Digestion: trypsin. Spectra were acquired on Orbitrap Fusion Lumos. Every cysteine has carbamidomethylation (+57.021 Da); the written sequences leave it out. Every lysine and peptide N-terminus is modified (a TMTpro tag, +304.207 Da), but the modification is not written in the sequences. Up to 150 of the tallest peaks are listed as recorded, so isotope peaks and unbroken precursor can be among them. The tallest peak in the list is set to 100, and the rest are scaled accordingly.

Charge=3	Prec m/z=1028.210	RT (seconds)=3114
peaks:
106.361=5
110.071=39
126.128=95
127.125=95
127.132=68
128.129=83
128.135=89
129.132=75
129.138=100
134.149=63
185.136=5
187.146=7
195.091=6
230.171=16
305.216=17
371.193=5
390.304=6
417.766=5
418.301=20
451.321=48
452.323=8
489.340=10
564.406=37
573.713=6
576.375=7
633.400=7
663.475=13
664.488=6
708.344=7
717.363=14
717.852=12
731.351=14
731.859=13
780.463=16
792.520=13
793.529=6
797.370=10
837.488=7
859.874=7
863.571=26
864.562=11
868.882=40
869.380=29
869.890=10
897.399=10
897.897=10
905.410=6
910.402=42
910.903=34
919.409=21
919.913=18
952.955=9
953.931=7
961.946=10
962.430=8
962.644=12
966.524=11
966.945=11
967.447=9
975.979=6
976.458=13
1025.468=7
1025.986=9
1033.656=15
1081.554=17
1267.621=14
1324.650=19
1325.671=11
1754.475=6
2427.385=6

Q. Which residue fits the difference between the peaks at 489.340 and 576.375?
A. Spacing 87.035 -> serine (S), residue mass 87.032.

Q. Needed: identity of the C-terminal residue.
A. K, lysine.

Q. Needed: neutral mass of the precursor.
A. Take the m/z, subtract 1.00728, multiply what remains by 3, and you get 3081.608 Da.

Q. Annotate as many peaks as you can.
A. 110.071 Imm-H, 126.128 tag reporter, 127.125 tag reporter, 127.132 tag reporter, 128.129 tag reporter, 128.135 tag reporter, 129.132 tag reporter, 129.138 tag reporter, 134.149 tag reporter, 195.091 internal GH, 305.216 cleaved tag, 371.193 internal AVAE, 390.304 a1, 418.301 b1, 451.321 y1, 452.323 y1 isotope, 489.340 b2, 564.406 y2, 576.375 b3, 633.400 b4, 663.475 y3, 731.351 b12++, 731.859 b12++ isotope, 780.463 b5, 792.520 y4, 793.529 y4 isotope, 837.488 b6, 859.874 b14-H2O++, 863.571 y5, 868.882 b14++, 869.380 b14++ isotope, 869.890 b14++ 2nd isotope, 910.402 b15-H2O++, 910.903 b15-H2O++ isotope, 919.409 b15++, 919.913 b15++ isotope, 962.644 y6, 966.524 b7, 966.945 b16-H2O++, 967.447 b16-H2O++ isotope, 1025.468 b17++, 1033.656 y7, 1081.554 b8, 1267.621 b10, 1324.650 b11

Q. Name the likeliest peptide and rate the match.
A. LASGFGEDADGHCDTIVAVAEVIK
Probability correct: 0.99